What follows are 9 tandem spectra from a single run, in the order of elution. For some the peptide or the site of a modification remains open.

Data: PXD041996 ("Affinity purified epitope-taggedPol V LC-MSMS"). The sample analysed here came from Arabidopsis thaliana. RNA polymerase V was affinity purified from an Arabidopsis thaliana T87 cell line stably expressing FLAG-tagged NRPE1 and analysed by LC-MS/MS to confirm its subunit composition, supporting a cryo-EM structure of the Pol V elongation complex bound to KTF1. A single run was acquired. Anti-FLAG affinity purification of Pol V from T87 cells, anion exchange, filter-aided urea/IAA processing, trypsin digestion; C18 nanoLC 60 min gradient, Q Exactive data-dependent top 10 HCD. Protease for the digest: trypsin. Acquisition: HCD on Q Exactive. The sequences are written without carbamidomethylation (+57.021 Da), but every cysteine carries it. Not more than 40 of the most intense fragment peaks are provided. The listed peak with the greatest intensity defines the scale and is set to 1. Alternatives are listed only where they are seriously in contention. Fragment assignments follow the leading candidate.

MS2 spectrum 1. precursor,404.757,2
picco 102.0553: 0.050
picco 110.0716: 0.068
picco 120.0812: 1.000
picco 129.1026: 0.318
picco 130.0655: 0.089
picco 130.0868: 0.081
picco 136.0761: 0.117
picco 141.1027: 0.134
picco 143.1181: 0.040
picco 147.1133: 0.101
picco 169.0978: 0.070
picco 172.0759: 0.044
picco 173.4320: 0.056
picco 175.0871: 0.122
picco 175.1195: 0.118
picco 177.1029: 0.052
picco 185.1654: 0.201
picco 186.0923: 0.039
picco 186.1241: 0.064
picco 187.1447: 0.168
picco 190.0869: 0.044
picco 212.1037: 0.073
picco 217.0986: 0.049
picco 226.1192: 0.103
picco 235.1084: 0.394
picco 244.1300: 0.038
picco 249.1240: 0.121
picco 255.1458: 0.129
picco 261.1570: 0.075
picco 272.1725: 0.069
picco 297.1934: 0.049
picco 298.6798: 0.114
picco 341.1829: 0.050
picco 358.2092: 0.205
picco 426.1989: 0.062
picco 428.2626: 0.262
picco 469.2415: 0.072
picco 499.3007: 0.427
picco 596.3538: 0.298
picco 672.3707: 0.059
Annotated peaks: y1 +R 175.12; y2 +P 272.17; y4 +GV 428.26; y5 +A 499.30; y6 +P 596.35; y6^2 298.68; y2-NH3 255.15; a2 185.17; int. PAG 226.12
Proposed peptide: VIPAGVPR
Assignment confidence: 0.99
Neutral mass: 807.499 Da

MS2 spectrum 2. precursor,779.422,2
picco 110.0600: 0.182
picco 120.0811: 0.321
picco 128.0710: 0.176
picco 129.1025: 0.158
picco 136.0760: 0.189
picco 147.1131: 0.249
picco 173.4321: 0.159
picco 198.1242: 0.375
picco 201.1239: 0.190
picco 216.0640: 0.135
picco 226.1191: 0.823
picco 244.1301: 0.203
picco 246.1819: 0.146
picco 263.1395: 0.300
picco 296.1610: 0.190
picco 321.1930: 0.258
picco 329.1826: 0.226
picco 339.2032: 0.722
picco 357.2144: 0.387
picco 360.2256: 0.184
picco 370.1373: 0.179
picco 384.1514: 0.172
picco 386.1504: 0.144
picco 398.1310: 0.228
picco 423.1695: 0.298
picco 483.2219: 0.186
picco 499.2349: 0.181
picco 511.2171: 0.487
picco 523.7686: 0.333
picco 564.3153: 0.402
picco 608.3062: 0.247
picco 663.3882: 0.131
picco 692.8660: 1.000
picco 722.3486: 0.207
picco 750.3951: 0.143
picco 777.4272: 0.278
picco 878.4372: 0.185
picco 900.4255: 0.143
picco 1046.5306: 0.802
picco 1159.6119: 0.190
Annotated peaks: y1 +K 147.11; y2 +V 246.18; b4 384.15; b5 +V 483.22; b9 900.43; y1-H2O 129.10; Imm-F 120.08
Proposed peptide: PGDNVGFNVKNVAVK
Assignment confidence: 0.75
Neutral mass: 1556.829 Da

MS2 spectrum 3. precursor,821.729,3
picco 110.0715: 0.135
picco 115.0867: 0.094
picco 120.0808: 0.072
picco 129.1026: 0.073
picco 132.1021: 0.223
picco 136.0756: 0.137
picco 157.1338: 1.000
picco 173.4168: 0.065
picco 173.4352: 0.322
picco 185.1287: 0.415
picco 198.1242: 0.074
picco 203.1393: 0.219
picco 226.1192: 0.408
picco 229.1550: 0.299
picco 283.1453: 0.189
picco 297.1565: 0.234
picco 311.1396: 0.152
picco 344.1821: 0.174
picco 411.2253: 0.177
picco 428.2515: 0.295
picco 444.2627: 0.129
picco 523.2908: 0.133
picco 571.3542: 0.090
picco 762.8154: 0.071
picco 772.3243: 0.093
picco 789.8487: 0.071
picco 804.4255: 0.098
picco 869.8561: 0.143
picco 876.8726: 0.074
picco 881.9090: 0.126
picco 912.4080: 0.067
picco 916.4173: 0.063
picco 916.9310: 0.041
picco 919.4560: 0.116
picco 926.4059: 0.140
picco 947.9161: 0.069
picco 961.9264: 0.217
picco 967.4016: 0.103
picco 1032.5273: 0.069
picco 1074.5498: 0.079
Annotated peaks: y1 +I 132.10; y2 +A 203.14; y4 +PQ 428.25; b2 +AI 185.13; b16^2 881.91; b17^2 +C 961.93; y4-NH3 411.23; a2 157.13; int. PQ-CO 198.12; int. PQ 226.12; int. PQA 297.16; Imm-H 110.07; Imm-F 120.08
Proposed peptide: AIVDSGFEHPSEVQHECIPQAI
Assignment confidence: 0.90
Neutral mass: 2462.165 Da

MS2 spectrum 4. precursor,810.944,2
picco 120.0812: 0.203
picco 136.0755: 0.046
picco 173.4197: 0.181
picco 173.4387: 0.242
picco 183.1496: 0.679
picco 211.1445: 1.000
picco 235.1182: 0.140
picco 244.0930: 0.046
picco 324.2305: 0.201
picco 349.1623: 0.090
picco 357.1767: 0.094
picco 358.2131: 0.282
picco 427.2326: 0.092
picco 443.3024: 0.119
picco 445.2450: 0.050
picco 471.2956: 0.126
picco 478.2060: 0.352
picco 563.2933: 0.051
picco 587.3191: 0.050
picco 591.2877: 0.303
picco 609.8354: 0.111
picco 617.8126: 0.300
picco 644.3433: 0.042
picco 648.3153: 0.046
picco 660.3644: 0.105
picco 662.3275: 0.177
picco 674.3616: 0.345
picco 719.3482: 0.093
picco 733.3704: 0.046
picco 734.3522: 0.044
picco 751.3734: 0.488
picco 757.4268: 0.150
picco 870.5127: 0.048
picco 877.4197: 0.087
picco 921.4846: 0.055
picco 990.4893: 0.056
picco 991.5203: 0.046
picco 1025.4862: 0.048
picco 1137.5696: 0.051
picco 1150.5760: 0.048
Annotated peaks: y7 751.37; y9 +GL 921.48; y12 +SAA 1150.58; b2 +IP 211.14; b3 +L 324.23; b4 +F 471.30; b8 757.43; b9 +L 870.51; b12^2 +PHN 609.84; b13^2 +E 674.36; y7-H2O 733.37; y7-NH3 734.35; a2 183.15; a4 443.30; int. PH 235.12; int. NE 244.09; int. PHN 349.16; int. NEI 357.18; int. PLF 358.21; int. PLFS 445.25; int. PHNE 478.21; int. PLFSAA 587.32; int. PHNEI 591.29; int. PHNEIA 662.33; Imm-F 120.08
Proposed peptide: IPLFSAAGLPHNEIAA
Assignment confidence: 0.99
Neutral mass: 1619.873 Da

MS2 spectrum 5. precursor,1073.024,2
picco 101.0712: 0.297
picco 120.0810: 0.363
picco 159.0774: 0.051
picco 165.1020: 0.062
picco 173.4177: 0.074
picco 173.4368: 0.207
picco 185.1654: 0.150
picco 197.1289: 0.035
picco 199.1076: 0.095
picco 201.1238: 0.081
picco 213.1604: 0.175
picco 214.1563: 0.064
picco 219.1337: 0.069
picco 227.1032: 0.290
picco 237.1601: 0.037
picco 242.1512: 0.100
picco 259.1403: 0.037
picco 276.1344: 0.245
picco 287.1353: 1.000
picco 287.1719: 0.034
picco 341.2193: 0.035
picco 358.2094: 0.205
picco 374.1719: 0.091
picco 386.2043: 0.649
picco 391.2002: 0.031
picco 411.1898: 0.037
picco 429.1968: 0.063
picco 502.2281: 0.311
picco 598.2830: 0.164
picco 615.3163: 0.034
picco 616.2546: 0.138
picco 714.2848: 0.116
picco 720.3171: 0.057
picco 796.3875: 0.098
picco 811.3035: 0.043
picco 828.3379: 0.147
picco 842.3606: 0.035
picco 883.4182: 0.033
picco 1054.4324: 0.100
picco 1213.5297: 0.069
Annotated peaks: y2 +LS 219.13; b2 +TG 159.08; b3 +Q 287.14; b4 +V 386.20; b6 +PD 598.28; b8 +PT 796.39; b9 +S 883.42; b12 +TDN 1213.53; y2-H2O 201.12; a3 259.14; a4 358.21; int. IV-CO 185.17; int. VP 197.13; int. PT 199.11; int. IV 213.16; int. QI-CO 214.16; int. PE 227.10; int. QI 242.15; int. FQ 276.13; int. QIV 341.22; int. PEF 374.17; int. PDPT 411.19; int. PEFQ 502.23; int. PEFQI 615.32; int. PTSTDN 616.25; Imm-Q 101.07; Imm-F 120.08
Proposed peptide: TGQVPDPTSTDNPEFQIVLS
Assignment confidence: 0.90
Neutral mass: 2144.033 Da

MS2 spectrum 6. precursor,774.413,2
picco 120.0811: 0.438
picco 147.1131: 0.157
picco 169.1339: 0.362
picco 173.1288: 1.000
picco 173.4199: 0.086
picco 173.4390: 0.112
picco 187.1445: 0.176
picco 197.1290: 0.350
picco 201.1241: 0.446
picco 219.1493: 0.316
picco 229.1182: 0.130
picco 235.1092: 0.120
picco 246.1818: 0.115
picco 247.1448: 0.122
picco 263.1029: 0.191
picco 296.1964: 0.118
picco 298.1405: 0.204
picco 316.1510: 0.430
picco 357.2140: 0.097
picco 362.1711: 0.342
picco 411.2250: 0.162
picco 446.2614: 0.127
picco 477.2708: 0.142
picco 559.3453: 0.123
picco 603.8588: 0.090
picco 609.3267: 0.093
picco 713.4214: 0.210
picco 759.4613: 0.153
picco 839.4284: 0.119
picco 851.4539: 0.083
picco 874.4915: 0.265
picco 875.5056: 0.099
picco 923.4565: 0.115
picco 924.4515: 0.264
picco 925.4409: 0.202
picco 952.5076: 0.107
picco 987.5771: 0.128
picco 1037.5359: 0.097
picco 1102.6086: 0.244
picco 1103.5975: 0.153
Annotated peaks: -
Proposed peptide: no peptide assigned
Neutral mass: 1546.811 Da

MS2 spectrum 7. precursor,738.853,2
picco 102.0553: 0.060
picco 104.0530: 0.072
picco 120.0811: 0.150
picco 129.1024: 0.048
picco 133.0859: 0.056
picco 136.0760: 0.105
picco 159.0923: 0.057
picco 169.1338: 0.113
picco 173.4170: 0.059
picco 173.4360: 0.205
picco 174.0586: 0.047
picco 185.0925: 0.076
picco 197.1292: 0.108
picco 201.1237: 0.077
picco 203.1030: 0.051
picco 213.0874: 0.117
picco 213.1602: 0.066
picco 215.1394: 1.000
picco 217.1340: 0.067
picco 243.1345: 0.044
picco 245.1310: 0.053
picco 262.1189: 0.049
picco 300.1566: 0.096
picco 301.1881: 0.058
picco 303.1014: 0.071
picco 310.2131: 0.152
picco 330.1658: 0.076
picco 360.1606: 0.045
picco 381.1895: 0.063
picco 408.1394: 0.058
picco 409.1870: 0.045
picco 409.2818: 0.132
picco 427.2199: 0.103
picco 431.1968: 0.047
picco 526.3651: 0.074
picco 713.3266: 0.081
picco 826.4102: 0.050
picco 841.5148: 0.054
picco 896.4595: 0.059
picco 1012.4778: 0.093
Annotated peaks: y2 +PV 215.14; y3 +D 330.17; y4 +P 427.22; b2 +LM 245.13; b3 +D 360.16; b4 +A 431.20; y2-H2O 197.13; a2 217.13; int. DEY 408.14; Imm-E 102.06; Imm-M 104.05; Imm-Y 136.08
Proposed peptide: LMDAVDEYIPDPV
Assignment confidence: 0.99
Neutral mass: 1475.691 Da

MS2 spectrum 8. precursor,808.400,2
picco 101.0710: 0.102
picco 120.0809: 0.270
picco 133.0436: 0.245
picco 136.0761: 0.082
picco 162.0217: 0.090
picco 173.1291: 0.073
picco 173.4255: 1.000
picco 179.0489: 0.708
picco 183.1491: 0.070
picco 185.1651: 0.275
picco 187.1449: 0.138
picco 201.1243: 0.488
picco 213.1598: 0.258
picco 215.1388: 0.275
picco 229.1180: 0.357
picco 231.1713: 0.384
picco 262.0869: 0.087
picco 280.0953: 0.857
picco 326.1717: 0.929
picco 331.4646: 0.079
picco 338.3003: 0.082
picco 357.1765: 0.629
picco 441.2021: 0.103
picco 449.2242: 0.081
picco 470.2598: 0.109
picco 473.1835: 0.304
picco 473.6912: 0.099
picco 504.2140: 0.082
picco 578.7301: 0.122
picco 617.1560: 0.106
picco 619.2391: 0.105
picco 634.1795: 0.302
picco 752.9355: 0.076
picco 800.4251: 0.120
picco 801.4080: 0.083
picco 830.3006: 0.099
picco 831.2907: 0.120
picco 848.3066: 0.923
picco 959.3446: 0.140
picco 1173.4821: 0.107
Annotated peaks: y2 +VI 231.17; b2 +TL 215.14; b4 +CE 504.21; b5 +D 619.24; b7 +ND 848.31; b10 +PID 1173.48; y2-H2O 213.16; b7-H2O 830.30; b7-NH3 831.29; a2 187.14; int. DPI 326.17; int. DPID 441.20; Imm-C(cam) 133.04
Proposed peptide: TLCEDNDPIDVLVI
Assignment confidence: 0.65
Competing matches: TLCEDNDPLDVLVL [0.25]
Neutral mass: 1614.785 Da

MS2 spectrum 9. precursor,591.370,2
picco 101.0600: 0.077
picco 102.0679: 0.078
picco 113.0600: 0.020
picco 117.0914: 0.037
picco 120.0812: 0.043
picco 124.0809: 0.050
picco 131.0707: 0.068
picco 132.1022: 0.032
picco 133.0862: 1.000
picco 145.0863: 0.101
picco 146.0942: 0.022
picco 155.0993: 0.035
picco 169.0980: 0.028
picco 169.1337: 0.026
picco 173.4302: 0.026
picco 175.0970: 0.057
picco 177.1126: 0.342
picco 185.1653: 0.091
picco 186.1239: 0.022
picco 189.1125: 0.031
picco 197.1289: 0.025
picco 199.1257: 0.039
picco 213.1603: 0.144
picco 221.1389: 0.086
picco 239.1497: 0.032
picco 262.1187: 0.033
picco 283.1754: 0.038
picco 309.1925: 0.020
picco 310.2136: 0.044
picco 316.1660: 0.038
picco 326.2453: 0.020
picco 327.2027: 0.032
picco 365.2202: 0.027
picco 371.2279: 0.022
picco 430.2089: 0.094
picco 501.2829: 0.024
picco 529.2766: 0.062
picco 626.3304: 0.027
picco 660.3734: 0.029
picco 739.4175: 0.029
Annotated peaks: y1 +I 132.10; y6 660.37; b2 +IV 213.16; b3 +L 326.25; y3-H2O 327.20; a2 185.17; Imm-F 120.08
Proposed peptide: IVLPVPAFNVI
Assignment confidence: 0.65
Neutral mass: 1180.725 Da